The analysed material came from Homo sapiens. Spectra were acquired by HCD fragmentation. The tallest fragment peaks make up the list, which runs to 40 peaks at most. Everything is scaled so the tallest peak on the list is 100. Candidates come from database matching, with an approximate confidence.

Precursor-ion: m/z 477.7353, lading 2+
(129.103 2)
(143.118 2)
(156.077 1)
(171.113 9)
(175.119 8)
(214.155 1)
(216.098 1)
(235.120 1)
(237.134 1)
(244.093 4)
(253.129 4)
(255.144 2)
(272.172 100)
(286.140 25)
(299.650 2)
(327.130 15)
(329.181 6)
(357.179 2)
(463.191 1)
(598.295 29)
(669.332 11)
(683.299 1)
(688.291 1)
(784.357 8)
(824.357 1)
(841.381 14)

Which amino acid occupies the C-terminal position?
Arginine, symbol R.

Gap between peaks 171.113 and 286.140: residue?
Spacing 115.027 -> aspartate (D), residue mass 115.027.

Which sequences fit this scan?
LGDAPNDPR (prob. 0.99)

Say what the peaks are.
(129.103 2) ?
(143.118 2) a2
(156.077 1) ?
(171.113 9) b2
(175.119 8) y1
(214.155 1) ?
(216.098 1) ?
(235.120 1) ?
(237.134 1) ?
(244.093 4) int(GDA)
(253.129 4) ?
(255.144 2) y2-NH3
(272.172 100) y2
(286.140 25) b3
(299.650 2) y5++
(327.130 15) int(PND)
(329.181 6) a4
(357.179 2) b4
(463.191 1) ?
(598.295 29) y5
(669.332 11) y6
(683.299 1) b7
(688.291 1) ?
(784.357 8) y7
(824.357 1) y8-NH3
(841.381 14) y8

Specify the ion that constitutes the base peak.
m/z 272.172, ion y2, the last 2 residues (PR), charge 1+.